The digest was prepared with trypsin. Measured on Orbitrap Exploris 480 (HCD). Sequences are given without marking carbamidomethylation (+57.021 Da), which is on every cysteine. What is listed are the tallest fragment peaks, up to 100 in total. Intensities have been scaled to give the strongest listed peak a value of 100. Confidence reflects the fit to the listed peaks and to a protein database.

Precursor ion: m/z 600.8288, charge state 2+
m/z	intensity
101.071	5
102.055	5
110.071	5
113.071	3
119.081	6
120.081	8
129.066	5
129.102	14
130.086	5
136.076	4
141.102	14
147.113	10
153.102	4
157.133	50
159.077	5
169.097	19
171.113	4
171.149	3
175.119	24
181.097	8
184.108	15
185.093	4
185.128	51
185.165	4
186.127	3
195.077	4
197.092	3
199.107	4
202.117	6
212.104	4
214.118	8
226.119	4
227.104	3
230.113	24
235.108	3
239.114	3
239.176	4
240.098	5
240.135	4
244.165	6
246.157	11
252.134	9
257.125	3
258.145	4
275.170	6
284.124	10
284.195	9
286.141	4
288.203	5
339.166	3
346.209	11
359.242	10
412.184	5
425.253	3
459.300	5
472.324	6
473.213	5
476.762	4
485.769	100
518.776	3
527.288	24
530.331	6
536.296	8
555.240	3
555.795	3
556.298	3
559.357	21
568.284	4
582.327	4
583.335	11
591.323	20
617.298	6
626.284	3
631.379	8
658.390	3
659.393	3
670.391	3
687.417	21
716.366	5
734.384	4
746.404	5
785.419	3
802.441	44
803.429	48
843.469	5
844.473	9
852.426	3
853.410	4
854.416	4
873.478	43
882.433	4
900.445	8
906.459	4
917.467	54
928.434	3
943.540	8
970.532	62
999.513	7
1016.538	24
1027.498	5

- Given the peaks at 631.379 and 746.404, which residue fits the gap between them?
  Observed difference: 115.025. Matching residue: aspartate (D). Residue mass: 115.027.

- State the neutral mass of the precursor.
  1199.643 Da, i.e. (m/z − 1.00728) × 2.

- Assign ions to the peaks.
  {"y1 +K": 147.113, "y2 +Q": 275.170, "y3 +A": 346.209, "y5 +AL": 530.331, "y6 +T": 631.379, "y7 +D": 746.404, "y8 +G": 803.429, "y9 +N": 917.467, "y10 +V": 1016.538, "b2 +AL": 185.128, "b3 +V": 284.195, "y1-H2O": 129.102, "y1-NH3": 130.086, "y2-NH3": 258.145, "y8-H2O": 785.419, "y9-NH3": 900.445, "y10-NH3": 999.513, "a2": 157.133, "Q immonium": 101.071}

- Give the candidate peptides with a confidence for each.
  ALVNGDTALAQK, 90%